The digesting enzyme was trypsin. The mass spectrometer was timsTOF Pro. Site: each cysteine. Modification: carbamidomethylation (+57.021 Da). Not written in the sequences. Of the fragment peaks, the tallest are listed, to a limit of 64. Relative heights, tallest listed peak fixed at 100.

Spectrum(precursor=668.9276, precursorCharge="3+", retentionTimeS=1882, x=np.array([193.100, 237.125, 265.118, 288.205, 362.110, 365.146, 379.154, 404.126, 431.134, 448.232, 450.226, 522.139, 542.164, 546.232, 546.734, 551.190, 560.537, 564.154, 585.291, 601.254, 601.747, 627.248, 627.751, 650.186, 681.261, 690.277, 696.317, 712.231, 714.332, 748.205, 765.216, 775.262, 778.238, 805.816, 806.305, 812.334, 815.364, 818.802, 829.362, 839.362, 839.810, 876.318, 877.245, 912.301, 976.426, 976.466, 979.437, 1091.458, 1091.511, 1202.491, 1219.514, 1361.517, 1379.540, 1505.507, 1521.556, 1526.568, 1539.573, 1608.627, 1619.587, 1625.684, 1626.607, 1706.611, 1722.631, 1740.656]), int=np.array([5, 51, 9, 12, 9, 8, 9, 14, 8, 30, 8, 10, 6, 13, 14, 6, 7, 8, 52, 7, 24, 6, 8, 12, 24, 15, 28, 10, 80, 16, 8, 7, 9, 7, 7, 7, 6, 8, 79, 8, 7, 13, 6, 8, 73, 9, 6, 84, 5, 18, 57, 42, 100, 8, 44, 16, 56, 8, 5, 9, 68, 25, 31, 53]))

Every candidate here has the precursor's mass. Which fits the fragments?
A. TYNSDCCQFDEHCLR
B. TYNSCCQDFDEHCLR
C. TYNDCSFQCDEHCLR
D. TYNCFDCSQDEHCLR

Result: B, TYNSCCQDFDEHCLR. Ion types: b and y; matched: 10 for A, 15 for B, 8 for C and 8 for D.

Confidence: almost certain
Fragment matches: 237.125 [a2] | 265.118 [b2] | 288.205 [y2] | 362.110 [internal-NSC] | 365.146 [internal-YNS] | 404.126 [internal-CQD] | 448.232 [y3] | 522.139 [internal-NSCC] | 542.164 [internal-DEHC] | 546.232 [y8^2] | 546.734 [y8^2 isotope] | 551.190 [internal-CQDF] | 564.154 [internal-CCQD] | 585.291 [y4] | 601.254 [y9-H2O^2] | 601.747 [y9-NH3^2] | 690.277 [y10^2] | 696.317 [y5-H2O] | 714.332 [y5] | 812.334 [y6-NH3] | 829.362 [y6] | 976.426 [y7] | 1091.458 [y8] | 1202.491 [y9-NH3] | 1219.514 [y9] | 1379.540 [y10] | 1521.556 [y11-H2O] | 1539.573 [y11] | 1626.607 [y12] | 1722.631 [y13-H2O] | 1740.656 [y13]